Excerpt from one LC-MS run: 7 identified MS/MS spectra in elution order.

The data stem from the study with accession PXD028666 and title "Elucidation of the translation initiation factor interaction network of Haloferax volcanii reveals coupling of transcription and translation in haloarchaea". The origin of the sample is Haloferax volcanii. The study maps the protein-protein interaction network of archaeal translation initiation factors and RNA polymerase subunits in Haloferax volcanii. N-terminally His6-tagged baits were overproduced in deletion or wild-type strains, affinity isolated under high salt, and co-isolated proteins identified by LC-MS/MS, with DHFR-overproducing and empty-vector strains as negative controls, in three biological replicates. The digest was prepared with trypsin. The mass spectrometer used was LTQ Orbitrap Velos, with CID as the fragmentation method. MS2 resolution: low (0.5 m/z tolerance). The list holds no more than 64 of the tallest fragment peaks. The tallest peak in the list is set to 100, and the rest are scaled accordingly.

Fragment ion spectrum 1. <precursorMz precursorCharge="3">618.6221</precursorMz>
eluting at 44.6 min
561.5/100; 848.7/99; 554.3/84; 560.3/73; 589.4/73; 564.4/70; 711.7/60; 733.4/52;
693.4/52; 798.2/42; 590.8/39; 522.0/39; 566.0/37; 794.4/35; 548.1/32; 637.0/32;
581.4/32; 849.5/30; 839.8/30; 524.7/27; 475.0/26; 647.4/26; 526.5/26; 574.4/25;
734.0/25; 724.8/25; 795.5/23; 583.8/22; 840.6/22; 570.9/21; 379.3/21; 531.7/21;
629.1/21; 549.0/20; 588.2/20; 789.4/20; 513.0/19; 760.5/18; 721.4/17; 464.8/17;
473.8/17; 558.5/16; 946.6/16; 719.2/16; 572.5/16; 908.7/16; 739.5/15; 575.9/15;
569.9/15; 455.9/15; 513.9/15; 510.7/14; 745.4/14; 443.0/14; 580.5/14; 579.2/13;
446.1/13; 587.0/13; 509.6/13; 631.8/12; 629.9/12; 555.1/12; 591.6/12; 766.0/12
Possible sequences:
* SATEGRASWNTENAGFR	almost certain, 99%
Fragment annotation: 379.3 [y3]; 473.8 [b9^2+]; 548.1 [y9^2+]; 564.4 [y5]; 566.0 [y15^3+]; 581.4 [b11^2+]; 693.4 [y6]; 733.4 [y13^2+]; 760.5 [b8]; 794.4 [y7]; 795.5 [y7 isotope]; 798.2 [y14^2+]; 848.7 [y15^2+]; 946.6 [b9]

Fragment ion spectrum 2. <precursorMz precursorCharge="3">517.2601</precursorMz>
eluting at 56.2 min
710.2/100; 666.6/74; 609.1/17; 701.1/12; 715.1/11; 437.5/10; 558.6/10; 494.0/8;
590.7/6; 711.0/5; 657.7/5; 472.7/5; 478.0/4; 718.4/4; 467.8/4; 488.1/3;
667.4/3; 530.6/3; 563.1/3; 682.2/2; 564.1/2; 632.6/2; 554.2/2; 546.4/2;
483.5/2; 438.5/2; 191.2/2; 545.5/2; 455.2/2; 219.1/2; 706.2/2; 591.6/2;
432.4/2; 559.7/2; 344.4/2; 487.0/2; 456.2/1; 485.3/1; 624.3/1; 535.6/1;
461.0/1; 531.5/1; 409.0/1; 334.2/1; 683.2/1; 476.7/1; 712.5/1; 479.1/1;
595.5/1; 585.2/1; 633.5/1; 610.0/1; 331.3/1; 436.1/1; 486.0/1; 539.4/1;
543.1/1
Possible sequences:
* MSDTELGERVGLSR	almost certain, 99%
Fragment annotation: 437.5 [y8^2+]; 494.0 [y9^2+]; 558.6 [y10^2+]; 609.1 [y11^2+]; 666.6 [y12^2+]; 701.1 [y13-18^2+]; 710.2 [y13^2+]

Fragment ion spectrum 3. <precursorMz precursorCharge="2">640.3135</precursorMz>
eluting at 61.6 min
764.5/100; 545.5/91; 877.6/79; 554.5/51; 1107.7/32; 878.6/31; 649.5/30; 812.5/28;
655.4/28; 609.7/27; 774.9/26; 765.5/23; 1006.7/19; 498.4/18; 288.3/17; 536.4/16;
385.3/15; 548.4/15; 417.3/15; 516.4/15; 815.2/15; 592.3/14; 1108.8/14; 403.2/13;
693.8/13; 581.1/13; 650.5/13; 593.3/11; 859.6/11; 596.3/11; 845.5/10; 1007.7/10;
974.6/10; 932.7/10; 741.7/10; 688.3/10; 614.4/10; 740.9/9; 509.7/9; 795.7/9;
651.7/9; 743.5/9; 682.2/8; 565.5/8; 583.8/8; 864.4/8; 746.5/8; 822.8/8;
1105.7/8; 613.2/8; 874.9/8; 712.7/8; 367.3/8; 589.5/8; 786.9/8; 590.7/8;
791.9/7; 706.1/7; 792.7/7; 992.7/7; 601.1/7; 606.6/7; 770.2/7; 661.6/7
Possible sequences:
* TATEIDTMEIR	almost certain, 99%
Fragment annotation: 288.3 [y2]; 385.3 [b4-18]; 403.2 [b4]; 417.3 [y3]; 498.4 [b5-18]; 516.4 [b5]; 545.5 [y9-18^2+]; 548.4 [y4]; 554.5 [y9^2+]; 649.5 [y5]; 650.5 [y5 isotope]; 746.5 [y6-18]; 764.5 [y6]; 765.5 [y6 isotope]; 845.5 [b8-18]; 859.6 [y7-18]; 877.6 [y7]; 878.6 [y7 isotope]; 974.6 [b9-18]; 992.7 [b9]; 1006.7 [y8]; 1007.7 [y8 isotope]; 1105.7 [b10]; 1107.7 [y9]; 1108.8 [y9 isotope]

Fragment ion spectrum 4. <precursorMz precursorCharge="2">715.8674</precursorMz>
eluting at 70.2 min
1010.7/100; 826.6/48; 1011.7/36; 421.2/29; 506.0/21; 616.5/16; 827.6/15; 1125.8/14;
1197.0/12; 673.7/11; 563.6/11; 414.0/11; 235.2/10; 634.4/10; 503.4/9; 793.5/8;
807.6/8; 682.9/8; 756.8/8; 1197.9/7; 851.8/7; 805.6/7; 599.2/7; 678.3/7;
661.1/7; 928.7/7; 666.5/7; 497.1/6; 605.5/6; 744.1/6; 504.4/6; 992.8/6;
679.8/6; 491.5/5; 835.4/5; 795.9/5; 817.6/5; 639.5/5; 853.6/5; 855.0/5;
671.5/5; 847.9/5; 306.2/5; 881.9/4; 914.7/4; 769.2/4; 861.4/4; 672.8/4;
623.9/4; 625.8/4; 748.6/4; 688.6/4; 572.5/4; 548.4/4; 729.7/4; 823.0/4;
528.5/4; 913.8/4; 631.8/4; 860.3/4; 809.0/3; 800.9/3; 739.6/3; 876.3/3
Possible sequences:
* YAADPSPLLEQAR	almost certain, 99%
Fragment annotation: 235.2 [b2]; 306.2 [b3]; 414.0 [y7^2+]; 421.2 [b4]; 503.4 [y4]; 506.0 [y9^2+]; 563.6 [y10^2+]; 605.5 [b6]; 616.5 [y5]; 634.4 [y12^2+]; 729.7 [y6]; 826.6 [y7]; 827.6 [y7 isotope]; 913.8 [y8]; 928.7 [b9]; 992.8 [y9-18]; 1010.7 [y9]; 1011.7 [y9 isotope]; 1125.8 [y10]; 1197.0 [y11]; 1197.9 [y11 isotope]

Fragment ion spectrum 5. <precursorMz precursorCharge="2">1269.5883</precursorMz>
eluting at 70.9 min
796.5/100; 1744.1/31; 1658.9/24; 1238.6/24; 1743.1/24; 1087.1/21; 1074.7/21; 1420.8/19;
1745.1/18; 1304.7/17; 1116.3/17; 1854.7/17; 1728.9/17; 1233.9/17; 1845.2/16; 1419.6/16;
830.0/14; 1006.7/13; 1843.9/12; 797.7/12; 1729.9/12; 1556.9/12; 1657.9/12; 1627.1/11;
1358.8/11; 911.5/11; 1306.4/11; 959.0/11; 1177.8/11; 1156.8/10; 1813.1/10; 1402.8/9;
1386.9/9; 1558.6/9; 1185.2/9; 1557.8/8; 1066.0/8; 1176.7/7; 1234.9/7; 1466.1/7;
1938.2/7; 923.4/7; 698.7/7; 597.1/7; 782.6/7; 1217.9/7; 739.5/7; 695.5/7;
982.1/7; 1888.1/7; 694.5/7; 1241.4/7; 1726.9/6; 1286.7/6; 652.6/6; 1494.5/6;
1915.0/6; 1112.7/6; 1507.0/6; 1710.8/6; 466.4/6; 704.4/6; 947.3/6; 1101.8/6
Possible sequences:
* VAQIVLADATHDETYDGSYQGER	almost certain, 99%
Fragment annotation: 652.6 [y5]; 695.5 [b7]; 739.5 [y6]; 782.6 [a8]; 796.5 [y7]; 911.5 [y8]; 1074.7 [y9]; 1101.8 [b11-18]; 1217.9 [b12-17]; 1286.7 [y11-18]; 1304.7 [y11]; 1402.8 [y12-17]; 1419.6 [y12]; 1556.9 [y13]; 1557.8 [y13 isotope]; 1657.9 [y14]; 1710.8 [y15-18]; 1728.9 [y15]; 1729.9 [y15 isotope]; 1743.1 [b16]; 1744.1 [b16 isotope]; 1843.9 [y16]; 1915.0 [y17]

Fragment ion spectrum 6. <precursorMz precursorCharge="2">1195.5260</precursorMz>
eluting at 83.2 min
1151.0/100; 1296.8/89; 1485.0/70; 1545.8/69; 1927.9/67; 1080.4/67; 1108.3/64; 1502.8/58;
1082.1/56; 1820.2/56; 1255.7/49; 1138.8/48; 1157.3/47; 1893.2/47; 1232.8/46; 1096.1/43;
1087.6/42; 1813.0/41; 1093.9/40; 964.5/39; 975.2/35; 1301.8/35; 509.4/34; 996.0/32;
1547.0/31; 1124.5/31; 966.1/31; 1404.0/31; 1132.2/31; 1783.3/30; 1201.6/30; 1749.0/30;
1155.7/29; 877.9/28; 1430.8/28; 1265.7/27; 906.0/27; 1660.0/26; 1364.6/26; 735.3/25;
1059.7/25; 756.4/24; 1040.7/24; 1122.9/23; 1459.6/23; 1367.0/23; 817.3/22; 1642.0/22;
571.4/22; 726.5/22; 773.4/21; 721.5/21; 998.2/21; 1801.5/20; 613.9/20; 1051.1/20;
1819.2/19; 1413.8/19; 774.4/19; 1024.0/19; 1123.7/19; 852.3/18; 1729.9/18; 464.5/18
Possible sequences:
* DSAGEIAEDHFEEDNPAVVMSK	highly likely, 90%
Fragment annotation: 464.5 [y4]; 773.4 [b8]; 966.1 [y17^2+]; 1122.9 [b21^2+]; 1301.8 [b12]; 1430.8 [b13]; 1502.8 [y13]; 1545.8 [b14]; 1547.0 [b14 isotope]; 1660.0 [b15]; 1729.9 [y15-17]

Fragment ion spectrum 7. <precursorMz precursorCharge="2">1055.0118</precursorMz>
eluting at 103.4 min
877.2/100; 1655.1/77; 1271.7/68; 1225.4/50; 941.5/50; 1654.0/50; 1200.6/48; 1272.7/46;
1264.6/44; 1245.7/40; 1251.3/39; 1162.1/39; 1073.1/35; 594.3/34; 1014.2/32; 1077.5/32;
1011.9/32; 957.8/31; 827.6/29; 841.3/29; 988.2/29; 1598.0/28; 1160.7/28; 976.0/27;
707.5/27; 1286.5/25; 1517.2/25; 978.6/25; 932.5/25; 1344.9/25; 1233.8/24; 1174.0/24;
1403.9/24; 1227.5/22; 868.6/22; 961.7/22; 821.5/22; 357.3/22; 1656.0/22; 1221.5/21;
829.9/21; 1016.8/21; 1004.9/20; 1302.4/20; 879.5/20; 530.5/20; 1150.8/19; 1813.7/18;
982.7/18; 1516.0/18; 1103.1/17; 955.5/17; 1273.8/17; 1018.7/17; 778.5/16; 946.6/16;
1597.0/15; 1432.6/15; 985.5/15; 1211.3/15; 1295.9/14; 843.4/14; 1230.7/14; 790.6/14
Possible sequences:
* DLQVGPDITQYTALGGDM(ox)AK	highly likely, 90%
Fragment annotation: 357.3 [b3]; 594.3 [y6]; 707.5 [y7 or b7-18]; 778.5 [y8]; 821.5 [b8-17]; 827.6 [y16^2+]; 877.2 [y17^2+]; 879.5 [y9]; 1230.7 [b11]; 1271.7 [y12]; 1272.7 [y12 isotope]; 1516.0 [b14]; 1597.0 [y15]; 1654.0 [y16]